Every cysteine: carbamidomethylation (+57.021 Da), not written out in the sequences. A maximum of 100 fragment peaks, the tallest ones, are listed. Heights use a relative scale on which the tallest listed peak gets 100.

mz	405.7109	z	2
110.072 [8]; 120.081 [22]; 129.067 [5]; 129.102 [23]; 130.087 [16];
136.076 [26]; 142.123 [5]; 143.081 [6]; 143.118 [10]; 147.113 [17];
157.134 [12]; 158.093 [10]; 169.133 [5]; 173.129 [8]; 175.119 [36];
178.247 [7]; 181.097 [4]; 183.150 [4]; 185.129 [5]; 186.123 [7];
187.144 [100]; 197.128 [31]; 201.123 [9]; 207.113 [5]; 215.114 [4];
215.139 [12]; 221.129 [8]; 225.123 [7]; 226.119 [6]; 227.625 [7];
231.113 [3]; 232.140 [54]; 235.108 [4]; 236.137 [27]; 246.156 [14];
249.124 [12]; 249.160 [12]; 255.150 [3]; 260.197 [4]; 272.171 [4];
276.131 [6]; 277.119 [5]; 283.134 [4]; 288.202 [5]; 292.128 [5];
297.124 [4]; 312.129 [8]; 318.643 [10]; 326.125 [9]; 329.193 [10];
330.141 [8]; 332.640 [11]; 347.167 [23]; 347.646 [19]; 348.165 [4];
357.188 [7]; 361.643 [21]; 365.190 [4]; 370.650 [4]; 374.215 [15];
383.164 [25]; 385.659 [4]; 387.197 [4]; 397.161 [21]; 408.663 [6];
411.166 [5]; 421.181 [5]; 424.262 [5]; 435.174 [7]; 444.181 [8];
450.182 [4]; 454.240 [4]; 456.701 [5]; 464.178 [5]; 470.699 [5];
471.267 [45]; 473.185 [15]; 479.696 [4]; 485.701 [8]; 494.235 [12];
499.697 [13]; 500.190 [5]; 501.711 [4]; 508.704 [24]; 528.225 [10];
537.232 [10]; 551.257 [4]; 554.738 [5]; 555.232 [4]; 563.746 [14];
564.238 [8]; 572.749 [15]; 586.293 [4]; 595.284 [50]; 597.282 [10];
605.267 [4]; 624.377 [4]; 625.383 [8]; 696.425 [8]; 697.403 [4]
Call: [Gln->pyro-Glu]-QIDPQAR - 99%
PTMs: cyclisation to pyroglutamate on the N-terminus; Elemental formula: C34H55N11O12; Theoretical neutral mass: 809.4032 Da; Precursor mass error: +5.0 ppm; Explained intensity: 18%; Cleavages seen: 5 of 6; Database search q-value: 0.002; Neutral mass: 809.407 Da
Marked peaks: 471.27: y4 | 175.12: y1 | 197.13: a2 | 236.14: y4 2+ | 374.22: y3 | 246.16: y2 | 158.09: y1-NH3 | 227.63: y4-NH3 2+ | 357.19: y3-NH3 | 225.12: b2 | 207.11: b2-H2O | 586.29: y5 | 454.24: y4-NH3

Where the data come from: The sample under study is from Moorella thermoacetica ATCC 39073. Experimental condition: strain: ATCC 39073. Digested with trypsin. Spectra were acquired by HCD fragmentation; the instrument was Orbitrap Fusion Lumos.